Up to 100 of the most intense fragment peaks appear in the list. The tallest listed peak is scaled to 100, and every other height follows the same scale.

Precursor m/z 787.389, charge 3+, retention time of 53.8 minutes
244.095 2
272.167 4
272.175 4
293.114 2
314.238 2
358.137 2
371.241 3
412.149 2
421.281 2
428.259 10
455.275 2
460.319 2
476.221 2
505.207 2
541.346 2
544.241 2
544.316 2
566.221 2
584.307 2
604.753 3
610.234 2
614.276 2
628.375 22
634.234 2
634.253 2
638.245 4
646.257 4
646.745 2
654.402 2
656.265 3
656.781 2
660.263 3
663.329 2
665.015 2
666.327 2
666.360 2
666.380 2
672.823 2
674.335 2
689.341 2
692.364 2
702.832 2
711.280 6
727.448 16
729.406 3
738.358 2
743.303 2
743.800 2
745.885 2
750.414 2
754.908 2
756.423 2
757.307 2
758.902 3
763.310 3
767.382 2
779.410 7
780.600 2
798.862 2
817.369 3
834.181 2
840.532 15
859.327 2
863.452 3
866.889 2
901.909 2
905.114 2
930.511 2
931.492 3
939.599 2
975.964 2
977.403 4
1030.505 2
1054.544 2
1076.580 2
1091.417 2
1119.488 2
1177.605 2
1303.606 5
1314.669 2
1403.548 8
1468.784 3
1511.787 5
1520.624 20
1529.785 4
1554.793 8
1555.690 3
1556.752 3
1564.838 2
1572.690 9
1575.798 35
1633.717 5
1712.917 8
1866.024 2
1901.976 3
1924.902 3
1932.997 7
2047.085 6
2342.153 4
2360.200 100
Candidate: NQDFEQNTDGSGQVIVSIGVPR [confident]
Elemental formula: C99H158N30O37
Calculated monoisotopic mass: 2359.1404 Da
Explained intensity: 25%
Bonds covered: 12 of 21
Neutral mass: 2359.145 Da
Residues the ladder does not order: N1-D3, Q6-T8, D9-Q13, P21-R22
Assigned peaks: 272.18 y2; 371.24 y3; 428.26 y4; 541.35 y5; 628.38 y6; 727.45 y7; 840.53 y8; 939.60 y9; 358.14 b3; 505.21 b4; 634.25 b5; 977.40 b8; 1520.62 b14; 1633.72 b15; 859.33 b7-NH3; 1403.55 b13-H2O

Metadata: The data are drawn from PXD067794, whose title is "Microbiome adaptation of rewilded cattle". The sample is from Bos taurus. Sample details: material: feces; setting: rewilded free-ranging herd, forest and coastal foraging; extract: microbial cell protein, in-gel tryptic digest. Protein digestion was performed with trypsin. What were the spectra measured on? timsTOF Pro.